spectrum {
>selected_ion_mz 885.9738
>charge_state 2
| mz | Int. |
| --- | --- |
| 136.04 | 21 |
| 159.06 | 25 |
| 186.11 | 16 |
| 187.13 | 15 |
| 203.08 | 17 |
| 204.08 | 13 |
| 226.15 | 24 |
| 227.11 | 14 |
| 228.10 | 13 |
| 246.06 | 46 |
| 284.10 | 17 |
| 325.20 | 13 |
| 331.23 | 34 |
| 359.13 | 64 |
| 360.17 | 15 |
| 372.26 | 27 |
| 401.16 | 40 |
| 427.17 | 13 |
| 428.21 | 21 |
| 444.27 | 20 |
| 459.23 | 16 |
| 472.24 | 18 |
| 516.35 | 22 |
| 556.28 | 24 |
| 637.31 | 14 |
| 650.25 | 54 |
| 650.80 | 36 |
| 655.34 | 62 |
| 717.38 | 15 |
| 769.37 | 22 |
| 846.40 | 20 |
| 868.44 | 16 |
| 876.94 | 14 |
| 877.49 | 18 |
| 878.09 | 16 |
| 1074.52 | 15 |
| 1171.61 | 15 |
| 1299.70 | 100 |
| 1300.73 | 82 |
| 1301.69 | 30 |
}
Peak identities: y2 (204.08); y6 (717.38); y7 (846.40); y9 (1074.52); y11 (1299.70); y11++ (650.25); b3 (246.06); b4 (359.13); b5 (472.24); y2-H2O (186.11); a4 (331.23); a5 (444.27); prec-H2O++ (876.94); b4 isotope (360.17); y11 isotope (1300.73)
Peptide call: AACLLPKLDELRDEGK
Est. probability: 90%
Formula: C76H131N21O25S | Precursor error: -0.9 ppm | Matched intensity: 49% | Bond coverage: 7 of 15 | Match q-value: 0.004 | Precursor neutral mass: 1769.933 Da | Order not fixed by the main ion series: A1-C3, P6-K7, L8-D9, L11-E14, G15-K16

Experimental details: Sampled organism(s): Homo sapiens. The sample: material: cervical cytology cells (ThinPrep liquid-based sample); method: Orbitrap Fusion Lumos, DDA. The protease here was trypsin. Fragment tolerance: 0.5 m/z.